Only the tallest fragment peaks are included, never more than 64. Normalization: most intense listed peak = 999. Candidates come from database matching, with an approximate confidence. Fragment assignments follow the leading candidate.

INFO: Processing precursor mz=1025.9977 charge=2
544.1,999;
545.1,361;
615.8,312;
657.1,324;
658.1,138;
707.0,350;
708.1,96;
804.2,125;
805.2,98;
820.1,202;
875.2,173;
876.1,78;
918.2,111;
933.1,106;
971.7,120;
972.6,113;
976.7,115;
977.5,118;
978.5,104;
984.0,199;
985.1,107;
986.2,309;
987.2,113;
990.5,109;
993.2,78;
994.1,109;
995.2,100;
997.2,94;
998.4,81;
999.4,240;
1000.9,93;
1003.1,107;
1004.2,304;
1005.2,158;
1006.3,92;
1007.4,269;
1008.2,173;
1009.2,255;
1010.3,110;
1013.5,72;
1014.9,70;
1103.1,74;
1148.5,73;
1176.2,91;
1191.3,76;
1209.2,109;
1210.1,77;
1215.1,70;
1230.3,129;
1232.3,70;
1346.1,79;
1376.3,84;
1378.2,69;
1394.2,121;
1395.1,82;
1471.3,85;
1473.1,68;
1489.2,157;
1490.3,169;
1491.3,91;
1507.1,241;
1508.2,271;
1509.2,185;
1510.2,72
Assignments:
544.1,y5
657.1,y6 +I
804.2,y7 +F
875.2,y8 +A
1004.2,y9 +E
1176.2,b11
545.1,y5 iso1
658.1,y6 iso1
876.1,y8 iso1
1005.2,y9 iso1
First choice: FAGGYYTTSVEAFIPNTGR
Conf.: 0.90
Chemical formula: C94H135N23O29 | Mass error: +0.6 ppm | Cleavages seen: 5 of 18 | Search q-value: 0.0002 | Order taken from the database: F1-V10, P15-R19

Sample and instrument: Proteins were subjected to digestion with trypsin. The technique used to fragment the peptides was CID. Fragment m/z values are accurate only to about 0.5.